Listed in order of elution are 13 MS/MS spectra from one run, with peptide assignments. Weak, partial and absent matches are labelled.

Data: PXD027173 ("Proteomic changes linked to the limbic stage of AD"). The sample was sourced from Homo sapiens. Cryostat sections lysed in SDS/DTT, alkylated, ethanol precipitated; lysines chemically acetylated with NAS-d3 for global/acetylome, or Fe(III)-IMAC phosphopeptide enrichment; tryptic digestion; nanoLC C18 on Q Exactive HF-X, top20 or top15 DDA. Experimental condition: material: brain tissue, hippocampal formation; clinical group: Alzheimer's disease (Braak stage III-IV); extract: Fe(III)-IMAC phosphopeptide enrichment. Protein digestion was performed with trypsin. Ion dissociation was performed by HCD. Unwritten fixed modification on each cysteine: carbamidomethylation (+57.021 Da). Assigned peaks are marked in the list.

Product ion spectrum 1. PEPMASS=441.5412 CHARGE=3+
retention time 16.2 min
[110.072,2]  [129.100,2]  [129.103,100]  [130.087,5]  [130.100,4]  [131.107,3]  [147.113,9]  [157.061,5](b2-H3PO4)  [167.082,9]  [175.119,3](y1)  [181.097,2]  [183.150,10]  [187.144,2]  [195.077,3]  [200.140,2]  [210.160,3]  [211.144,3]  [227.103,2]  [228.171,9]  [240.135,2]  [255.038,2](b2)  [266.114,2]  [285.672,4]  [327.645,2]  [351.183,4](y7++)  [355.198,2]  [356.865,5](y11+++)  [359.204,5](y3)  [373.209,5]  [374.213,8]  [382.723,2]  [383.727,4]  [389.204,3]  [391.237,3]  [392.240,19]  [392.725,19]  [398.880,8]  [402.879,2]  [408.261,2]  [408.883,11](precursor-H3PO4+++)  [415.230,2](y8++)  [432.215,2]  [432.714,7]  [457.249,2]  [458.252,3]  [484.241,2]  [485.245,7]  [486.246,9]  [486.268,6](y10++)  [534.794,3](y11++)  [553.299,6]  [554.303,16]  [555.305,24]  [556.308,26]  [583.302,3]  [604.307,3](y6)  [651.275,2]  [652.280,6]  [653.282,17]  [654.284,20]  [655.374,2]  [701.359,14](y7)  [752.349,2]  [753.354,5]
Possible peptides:
1. SS[+79.9663]PAAKPGSTPSR: more likely than not, 65%
2. S[+79.9663]SPAAKPGSTPSR: less likely, 20%
Protein: Microtubule-associated protein RP/EB family member 2 (MAPRE2, Q15555)

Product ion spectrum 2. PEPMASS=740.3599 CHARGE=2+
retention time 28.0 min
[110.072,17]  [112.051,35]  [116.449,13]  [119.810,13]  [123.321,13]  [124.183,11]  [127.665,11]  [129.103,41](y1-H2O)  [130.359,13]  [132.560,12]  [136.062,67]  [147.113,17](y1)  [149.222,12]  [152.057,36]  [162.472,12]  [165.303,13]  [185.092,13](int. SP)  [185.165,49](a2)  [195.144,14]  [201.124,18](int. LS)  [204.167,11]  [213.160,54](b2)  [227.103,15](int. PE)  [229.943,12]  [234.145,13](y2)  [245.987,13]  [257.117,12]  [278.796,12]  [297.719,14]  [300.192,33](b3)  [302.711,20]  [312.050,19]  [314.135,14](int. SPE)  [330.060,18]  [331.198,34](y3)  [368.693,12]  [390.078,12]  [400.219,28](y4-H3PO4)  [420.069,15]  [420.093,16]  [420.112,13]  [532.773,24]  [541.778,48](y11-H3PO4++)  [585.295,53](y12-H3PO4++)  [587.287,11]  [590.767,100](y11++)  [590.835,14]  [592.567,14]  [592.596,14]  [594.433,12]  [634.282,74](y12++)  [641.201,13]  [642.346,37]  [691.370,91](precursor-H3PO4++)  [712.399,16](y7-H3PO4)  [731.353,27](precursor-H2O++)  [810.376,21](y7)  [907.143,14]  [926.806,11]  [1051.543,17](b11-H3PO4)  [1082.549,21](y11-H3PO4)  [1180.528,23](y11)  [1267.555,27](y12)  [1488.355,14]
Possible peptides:
1. VLSPEGSPSKS[+79.9663]PSK: highly likely, 85%
Precursor mass error: +2.3 ppm
Explained intensity: 56%
Protein: Gamma-adducin (ADD3, Q9UEY8)

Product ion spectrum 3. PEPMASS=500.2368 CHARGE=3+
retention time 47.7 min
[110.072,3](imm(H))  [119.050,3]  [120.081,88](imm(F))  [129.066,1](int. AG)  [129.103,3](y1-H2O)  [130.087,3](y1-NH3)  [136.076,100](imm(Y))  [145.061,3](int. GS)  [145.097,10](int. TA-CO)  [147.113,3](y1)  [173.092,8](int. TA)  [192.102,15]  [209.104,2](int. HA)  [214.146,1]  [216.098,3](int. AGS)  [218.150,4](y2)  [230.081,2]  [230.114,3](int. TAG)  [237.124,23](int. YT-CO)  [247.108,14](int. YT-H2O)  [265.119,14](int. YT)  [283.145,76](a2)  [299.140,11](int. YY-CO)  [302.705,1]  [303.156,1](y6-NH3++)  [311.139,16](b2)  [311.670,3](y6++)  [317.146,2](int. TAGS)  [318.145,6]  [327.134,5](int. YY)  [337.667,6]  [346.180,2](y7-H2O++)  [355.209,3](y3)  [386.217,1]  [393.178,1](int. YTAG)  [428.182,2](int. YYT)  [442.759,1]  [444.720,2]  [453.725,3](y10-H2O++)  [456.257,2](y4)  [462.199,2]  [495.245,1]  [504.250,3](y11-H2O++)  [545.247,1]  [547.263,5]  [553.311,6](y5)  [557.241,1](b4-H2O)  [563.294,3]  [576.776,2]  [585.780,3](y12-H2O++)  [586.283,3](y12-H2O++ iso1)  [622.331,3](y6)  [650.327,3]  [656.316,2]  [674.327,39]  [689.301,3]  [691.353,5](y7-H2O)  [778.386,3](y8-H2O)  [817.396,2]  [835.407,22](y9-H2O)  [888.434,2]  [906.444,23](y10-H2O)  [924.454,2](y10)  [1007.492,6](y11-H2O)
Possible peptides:
1. FYYTAGSSS[-18.0106]PTHAK: highly likely, 85%
Precursor mass error: -0.2 ppm
Explained intensity: 82%
Protein: Claudin-11 (CLDN11, O75508)

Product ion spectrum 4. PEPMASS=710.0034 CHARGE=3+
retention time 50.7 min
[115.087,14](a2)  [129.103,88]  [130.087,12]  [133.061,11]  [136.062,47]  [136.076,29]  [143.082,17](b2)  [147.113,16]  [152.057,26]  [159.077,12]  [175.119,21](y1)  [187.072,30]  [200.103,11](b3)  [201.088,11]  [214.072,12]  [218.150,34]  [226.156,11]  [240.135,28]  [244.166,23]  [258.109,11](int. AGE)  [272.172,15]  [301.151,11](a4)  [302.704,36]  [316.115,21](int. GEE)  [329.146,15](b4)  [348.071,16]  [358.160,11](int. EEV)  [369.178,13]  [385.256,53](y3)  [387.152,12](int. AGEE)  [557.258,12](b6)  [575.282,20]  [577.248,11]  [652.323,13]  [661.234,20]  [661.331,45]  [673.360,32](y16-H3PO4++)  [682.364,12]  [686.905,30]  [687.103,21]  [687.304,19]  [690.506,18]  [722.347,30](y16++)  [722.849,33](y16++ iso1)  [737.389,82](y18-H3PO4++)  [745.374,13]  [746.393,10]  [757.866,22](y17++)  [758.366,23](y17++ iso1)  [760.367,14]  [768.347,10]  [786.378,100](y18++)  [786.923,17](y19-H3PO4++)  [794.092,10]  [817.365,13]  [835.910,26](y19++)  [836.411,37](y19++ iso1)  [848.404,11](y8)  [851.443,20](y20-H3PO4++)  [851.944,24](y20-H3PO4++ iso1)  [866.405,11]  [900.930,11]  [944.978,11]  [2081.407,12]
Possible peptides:
1. AAGEEVGAGGGPGGGRPGAGT[+79.9663]PLR: highly likely, 90%
Precursor mass error: +1.2 ppm
Explained intensity: 46%
Protein: Tumor protein p63-regulated gene 1-like protein (TPRG1L, Q5T0D9)

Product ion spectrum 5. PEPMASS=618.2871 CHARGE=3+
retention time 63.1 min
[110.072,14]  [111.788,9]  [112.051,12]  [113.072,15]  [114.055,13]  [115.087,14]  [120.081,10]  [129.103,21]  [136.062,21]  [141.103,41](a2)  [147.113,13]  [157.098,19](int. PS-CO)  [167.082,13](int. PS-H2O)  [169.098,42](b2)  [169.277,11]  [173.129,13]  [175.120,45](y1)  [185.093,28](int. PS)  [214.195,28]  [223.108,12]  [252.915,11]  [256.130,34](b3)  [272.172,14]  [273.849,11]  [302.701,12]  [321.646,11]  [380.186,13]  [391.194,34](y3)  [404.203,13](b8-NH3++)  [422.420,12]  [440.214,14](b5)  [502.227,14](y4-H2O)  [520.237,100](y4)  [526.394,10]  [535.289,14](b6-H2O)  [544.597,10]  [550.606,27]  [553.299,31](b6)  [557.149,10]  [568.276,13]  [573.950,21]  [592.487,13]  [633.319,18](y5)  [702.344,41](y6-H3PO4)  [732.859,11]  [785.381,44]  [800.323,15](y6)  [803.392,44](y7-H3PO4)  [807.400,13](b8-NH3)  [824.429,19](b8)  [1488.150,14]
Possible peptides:
1. APSPSIN[+0.9840]RQTS[+79.9663]IETDR: highly likely, 85%
Precursor mass error: +1.7 ppm
Explained intensity: 56%
Protein: Rab5 GDP/GTP exchange factor (RABGEF1, Q9UJ41)

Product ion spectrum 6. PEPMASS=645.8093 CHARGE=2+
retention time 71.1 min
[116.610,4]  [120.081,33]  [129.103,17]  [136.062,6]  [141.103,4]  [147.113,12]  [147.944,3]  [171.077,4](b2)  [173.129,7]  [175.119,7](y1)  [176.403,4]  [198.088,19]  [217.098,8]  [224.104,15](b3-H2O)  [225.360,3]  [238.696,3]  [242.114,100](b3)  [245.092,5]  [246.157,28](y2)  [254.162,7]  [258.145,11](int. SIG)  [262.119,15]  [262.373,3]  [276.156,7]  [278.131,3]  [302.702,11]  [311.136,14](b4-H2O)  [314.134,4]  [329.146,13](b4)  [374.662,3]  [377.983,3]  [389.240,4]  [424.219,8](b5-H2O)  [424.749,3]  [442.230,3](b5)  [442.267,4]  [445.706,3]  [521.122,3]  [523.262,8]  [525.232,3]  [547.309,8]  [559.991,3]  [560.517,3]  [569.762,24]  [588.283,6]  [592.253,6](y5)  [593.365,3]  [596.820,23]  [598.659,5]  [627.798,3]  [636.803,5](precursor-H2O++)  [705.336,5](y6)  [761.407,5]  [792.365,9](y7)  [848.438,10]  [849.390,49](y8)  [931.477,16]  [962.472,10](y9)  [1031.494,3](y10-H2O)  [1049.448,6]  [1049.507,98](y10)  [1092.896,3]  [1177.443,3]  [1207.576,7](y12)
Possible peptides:
1. T[-18.0106]SASIGSLCADAR: more likely than not, 75%
2. TS[-18.0106]ASIGSLCADAR: less likely, 15%
Protein: Myelin proteolipid protein (PLP1, P60201)

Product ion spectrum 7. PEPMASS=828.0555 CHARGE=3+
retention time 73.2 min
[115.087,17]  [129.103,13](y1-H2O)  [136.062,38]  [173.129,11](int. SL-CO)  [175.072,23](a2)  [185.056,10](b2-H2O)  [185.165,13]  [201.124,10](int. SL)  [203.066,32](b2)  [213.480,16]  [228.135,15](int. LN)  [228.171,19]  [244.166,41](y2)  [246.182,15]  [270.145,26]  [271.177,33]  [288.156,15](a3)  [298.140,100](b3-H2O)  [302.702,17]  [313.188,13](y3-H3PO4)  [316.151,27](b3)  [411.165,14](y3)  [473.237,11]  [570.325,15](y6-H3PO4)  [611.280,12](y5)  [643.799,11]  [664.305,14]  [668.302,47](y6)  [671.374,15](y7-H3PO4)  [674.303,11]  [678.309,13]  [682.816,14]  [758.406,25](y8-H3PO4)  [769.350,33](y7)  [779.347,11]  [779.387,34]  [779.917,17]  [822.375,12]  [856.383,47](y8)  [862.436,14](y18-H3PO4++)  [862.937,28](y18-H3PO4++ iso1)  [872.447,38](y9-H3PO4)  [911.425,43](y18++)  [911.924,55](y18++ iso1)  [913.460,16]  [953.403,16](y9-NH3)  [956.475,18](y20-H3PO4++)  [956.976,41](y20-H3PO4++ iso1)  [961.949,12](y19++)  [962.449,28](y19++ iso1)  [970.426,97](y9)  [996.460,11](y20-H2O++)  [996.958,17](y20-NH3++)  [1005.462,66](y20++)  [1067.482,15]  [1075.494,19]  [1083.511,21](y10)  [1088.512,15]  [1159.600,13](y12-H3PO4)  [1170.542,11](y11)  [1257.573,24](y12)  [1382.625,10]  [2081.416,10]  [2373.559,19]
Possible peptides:
1. DSLRSTPSHGSVSSLNSTGSLS[+79.9663]PK as its M+1 isotope: highly likely, 90%
Explained intensity: 71%
Protein: Epidermal growth factor receptor substrate 15-like 1 (EPS15L1, Q9UBC2)

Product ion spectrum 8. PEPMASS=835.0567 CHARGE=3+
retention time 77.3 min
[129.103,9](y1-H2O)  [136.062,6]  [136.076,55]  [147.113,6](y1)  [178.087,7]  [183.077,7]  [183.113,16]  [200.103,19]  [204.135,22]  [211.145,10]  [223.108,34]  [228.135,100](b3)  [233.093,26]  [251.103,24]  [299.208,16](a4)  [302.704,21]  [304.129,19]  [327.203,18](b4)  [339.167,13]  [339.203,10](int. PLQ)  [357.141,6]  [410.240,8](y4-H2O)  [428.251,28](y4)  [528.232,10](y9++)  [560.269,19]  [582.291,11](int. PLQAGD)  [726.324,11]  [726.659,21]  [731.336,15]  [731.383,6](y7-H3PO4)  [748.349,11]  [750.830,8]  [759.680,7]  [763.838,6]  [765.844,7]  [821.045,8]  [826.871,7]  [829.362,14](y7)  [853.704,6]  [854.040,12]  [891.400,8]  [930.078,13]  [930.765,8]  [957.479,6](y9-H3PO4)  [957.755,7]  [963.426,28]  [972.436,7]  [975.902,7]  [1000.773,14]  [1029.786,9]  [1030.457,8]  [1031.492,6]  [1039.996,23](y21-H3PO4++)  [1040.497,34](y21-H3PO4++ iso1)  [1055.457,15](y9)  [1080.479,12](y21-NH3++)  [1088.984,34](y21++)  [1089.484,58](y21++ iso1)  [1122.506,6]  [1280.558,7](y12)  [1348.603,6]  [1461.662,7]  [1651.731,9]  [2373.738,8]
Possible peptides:
1. GAVVPLQAGDGEEGPAPEPHS[+79.9663]PPSK: highly likely, 90%
Precursor mass error: +2.2 ppm
Explained intensity: 42%
Protein: Proline-rich transmembrane protein 2 (PRRT2, Q7Z6L0)

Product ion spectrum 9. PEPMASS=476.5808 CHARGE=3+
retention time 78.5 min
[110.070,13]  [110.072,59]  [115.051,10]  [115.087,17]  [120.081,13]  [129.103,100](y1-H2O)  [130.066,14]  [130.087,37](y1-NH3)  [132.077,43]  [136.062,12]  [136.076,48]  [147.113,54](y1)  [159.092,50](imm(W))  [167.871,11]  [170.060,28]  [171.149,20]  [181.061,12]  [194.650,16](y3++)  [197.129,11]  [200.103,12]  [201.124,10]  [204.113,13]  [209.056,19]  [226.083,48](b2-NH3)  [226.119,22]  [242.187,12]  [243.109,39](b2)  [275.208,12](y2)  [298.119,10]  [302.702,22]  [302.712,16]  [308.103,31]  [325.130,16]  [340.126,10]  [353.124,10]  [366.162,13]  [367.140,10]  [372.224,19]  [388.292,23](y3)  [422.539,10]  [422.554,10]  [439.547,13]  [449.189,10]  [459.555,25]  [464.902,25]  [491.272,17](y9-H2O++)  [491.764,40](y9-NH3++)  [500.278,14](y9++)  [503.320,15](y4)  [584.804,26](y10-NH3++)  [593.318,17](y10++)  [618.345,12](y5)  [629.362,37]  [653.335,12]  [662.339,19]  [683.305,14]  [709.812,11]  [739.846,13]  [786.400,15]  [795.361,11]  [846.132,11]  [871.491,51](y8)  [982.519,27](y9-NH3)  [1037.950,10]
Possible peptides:
1. NQWQLS[-18.0106]ADDLKK: highly likely, 85%
Precursor mass error: +0.1 ppm
Explained intensity: 43%
Protein: 2',3'-cyclic-nucleotide 3'-phosphodiesterase (CNP, P09543)

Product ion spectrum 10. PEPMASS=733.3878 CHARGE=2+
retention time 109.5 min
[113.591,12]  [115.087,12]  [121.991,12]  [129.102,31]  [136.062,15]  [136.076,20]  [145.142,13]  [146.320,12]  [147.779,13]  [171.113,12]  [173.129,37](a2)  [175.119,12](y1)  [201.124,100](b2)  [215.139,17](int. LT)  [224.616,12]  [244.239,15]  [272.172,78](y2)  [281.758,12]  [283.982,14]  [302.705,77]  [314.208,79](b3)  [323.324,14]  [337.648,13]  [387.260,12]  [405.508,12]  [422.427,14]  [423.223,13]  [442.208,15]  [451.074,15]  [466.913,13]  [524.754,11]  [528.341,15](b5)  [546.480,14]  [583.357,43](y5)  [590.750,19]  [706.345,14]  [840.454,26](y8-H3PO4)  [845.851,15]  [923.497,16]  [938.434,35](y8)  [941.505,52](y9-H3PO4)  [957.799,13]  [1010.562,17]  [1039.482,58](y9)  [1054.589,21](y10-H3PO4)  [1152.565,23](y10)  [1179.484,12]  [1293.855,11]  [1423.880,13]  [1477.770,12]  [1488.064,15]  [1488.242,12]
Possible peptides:
1. SLILTSTS[+79.9663]PTLPR: more likely than not, 75%
2. SLILTS[+79.9663]TSPTLPR: less likely, 15%
3. SLILTST[+79.9663]SPTLPR: less likely, 10%
Protein: Microtubule-associated serine/threonine-protein kinase 1 (MAST1, Q9Y2H9)

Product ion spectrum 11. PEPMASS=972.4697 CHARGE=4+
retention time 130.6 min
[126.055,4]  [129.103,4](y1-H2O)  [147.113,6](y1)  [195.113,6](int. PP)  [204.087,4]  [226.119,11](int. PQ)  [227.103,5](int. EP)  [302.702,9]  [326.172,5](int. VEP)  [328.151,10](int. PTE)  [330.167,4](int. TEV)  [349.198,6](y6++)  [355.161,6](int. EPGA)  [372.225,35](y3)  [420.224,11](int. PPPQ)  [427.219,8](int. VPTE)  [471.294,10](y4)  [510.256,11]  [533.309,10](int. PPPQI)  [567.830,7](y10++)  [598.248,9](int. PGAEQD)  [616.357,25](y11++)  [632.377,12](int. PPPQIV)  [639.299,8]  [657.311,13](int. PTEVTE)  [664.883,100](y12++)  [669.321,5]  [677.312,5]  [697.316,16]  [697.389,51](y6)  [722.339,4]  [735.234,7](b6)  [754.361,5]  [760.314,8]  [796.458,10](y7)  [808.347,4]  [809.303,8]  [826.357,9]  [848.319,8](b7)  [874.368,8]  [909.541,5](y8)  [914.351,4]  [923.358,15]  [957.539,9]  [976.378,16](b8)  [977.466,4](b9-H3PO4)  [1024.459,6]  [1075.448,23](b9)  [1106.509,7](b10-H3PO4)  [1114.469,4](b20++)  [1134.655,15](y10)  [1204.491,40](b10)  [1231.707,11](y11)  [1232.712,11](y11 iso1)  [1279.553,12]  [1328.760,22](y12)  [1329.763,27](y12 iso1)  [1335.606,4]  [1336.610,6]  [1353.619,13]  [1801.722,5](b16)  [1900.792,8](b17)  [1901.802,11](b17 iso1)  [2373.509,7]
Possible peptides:
1. S[+79.9663]HSLDDLQVEPGAEQDVPTEVTEPPPQIVPEVPQK as its M+2 isotope: about even, 55%
2. SHS[+79.9663]LDDLQVEPGAEQDVPTEVTEPPPQIVPEVPQK as its M+2 isotope: about even, 40%
Protein: SAM and SH3 domain-containing protein 1 (SASH1, O94885)

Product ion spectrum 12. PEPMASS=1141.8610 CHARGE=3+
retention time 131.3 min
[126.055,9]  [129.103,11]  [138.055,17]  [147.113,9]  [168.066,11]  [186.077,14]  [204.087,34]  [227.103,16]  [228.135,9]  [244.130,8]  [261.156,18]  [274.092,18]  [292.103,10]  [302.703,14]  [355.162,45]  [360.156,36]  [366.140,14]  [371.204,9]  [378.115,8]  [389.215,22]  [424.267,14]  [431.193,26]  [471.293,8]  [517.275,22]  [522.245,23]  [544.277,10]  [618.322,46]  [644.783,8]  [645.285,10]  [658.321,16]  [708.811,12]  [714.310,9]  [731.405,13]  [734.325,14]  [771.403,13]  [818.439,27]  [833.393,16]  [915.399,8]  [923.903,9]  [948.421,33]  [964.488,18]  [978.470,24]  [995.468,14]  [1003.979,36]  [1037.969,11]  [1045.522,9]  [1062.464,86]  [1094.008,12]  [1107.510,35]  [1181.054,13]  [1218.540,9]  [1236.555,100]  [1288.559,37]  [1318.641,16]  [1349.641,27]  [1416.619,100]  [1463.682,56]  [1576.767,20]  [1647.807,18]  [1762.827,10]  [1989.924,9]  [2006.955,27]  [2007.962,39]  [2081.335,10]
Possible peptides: none found

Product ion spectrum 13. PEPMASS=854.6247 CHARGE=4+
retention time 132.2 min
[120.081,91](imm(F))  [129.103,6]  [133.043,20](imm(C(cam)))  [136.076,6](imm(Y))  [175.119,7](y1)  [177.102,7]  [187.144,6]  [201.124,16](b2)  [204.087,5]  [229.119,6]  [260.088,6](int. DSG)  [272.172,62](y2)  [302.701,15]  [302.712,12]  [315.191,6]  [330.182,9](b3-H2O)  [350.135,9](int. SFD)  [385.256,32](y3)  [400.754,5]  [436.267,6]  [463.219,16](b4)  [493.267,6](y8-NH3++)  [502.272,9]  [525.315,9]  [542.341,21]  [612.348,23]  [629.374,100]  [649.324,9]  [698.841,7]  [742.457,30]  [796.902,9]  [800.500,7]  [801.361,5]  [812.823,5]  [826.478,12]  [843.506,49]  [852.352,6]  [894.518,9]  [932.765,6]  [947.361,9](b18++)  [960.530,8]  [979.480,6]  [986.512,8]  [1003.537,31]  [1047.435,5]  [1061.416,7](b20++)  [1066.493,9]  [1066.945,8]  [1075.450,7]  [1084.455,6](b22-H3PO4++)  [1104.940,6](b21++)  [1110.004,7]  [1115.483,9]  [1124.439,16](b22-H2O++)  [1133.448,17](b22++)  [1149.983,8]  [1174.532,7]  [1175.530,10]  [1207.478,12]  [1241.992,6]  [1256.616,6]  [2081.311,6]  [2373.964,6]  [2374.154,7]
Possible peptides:
1. LSFDSS[+79.9663]PTSSTDGHSSYGLDSGFCTISRLPR as its M+1 isotope: about even, 40%
2. LSFDSSPTS[+79.9663]STDGHSSYGLDSGFCTISRLPR as its M+1 isotope: less likely, 5%
3. LSFDSSPTSSTDGHS[+79.9663]SYGLDSGFCTISRLPR as its M+1 isotope: less likely, 5%
4. LSFDSSPTSS[+79.9663]TDGHSSYGLDSGFCTISRLPR as its M+1 isotope: less likely, 5%